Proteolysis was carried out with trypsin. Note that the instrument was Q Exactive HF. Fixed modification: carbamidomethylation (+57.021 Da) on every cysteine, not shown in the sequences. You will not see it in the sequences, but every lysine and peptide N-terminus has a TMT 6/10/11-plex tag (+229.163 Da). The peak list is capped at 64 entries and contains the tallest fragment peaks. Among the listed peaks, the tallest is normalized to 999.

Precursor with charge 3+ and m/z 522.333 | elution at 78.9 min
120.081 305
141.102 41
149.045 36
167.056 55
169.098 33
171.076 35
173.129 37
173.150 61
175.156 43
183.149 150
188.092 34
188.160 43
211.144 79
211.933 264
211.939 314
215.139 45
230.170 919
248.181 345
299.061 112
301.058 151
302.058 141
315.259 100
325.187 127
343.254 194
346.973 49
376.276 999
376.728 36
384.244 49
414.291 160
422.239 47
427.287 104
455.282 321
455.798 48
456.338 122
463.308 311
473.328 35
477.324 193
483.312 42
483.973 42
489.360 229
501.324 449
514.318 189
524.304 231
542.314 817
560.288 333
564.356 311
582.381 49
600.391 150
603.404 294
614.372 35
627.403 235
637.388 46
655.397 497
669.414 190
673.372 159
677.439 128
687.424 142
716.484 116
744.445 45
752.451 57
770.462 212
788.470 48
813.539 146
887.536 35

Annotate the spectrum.
376.28 (y1), 489.36 (y2), 603.40 (y3), 716.48 (y4), 813.54 (y5), 455.80 (y6++), 384.24 (b2), 455.28 (b3), 542.31 (b4), 655.40 (b5), 752.45 (b6), 524.30 (b4-H2O), 637.39 (b5-H2O), 427.29 (a3), 514.32 (a4), 627.40 (a5), 325.19 (internal PLN), 422.24 (internal PPLN), 230.17 (whole tag)

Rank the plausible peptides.
  PGASLPPLNLK (firm)

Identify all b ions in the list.
b2, b3, b4, b5 and b6.